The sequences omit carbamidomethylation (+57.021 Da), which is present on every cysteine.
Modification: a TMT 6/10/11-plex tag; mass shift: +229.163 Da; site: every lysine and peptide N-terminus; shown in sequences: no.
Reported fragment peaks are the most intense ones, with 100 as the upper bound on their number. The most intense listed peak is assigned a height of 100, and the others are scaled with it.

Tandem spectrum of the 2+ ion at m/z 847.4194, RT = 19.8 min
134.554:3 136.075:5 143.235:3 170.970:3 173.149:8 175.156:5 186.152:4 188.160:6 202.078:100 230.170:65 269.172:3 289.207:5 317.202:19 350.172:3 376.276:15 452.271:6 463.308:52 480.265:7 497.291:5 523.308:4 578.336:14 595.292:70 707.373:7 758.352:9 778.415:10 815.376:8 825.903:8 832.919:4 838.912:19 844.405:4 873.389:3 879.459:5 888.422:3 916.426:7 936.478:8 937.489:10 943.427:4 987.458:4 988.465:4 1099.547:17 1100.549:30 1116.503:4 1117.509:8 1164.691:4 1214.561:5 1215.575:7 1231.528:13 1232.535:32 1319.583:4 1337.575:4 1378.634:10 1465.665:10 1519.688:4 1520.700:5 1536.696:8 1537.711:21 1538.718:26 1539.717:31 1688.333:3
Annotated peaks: 376.28: y1 +K, 463.31: y2 +S, 578.34: y3 +D, 707.37: y4 +E, 778.42: y5 +A, 879.46: y6 +T, 936.48: y7 +G, 1099.55: y8 +Y, 1214.56: y9 +D, 317.20: b1 +S, 480.27: b2 +Y, 595.29: b3 +D, 758.35: b4 +Y, 815.38: b5 +G, 916.43: b6 +T, 987.46: b7 +A, 1116.50: b8 +E, 1231.53: b9 +D, 289.21: a1, 452.27: a2, 838.91: parent-NH3^2, 136.08: Imm-Y, 230.17: tag ion, 937.49: y7 13C
Possible peptides: {"SYDYGTAEDSK": 0.99}
Mods: only the fixed ones | Calculated mass: 1692.8248 Da | Measured neutral mass: 1692.824 Da | Peptide ends: one end was not made by the enzyme

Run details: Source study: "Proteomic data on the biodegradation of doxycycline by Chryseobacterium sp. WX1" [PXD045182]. Taxonomy: Chryseobacterium sp. P567. Experimental condition: strain: WX1; material: cells; time: 24 h; medium: doxycycline degradation medium. Protein cleavage by trypsin. The mass spectrometer used was Orbitrap Exploris 480, with HCD as the fragmentation method.